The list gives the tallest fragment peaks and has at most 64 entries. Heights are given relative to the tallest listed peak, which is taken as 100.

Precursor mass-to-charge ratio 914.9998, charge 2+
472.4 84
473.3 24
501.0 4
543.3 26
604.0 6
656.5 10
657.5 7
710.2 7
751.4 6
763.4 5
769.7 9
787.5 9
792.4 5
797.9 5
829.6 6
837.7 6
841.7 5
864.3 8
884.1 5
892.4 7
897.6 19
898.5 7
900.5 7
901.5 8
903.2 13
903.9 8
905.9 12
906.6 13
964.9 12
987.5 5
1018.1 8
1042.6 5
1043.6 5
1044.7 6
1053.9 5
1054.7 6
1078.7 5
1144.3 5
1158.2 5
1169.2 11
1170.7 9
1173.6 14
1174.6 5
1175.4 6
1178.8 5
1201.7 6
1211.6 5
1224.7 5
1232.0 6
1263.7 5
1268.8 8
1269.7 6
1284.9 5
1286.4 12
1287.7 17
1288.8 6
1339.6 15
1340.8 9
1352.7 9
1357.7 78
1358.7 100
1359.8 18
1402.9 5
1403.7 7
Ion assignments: y4 (472.4), y5 +A (543.3), y6 +L (656.5), y7 +M (787.5), y8 +L (900.5), y11 +VMA (1201.7), b10 (1042.6), b11 +M (1173.6), b13 +LA (1357.7), b12-H2O (1268.8), a9 (901.5), parent-H2O 2+ (905.9), y4 13C (473.3), b11 13C (1174.6)
Proposed sequence: DQAISIVMALMLAPVEK
How sure: 90%
Alternatives: none in contention
Calculated mass: 1827.9838 Da; Mass error: +0.7 ppm; Matched intensity: 38%; Precursor neutral mass: 1827.985 Da

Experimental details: The study's record names Bathymodiolus thermophilus and Bathymodiolus azoricus. Recorded for this sample: material: gill tissue. Cleavage enzyme: trypsin. Fragment m/z values are accurate only to about 0.5.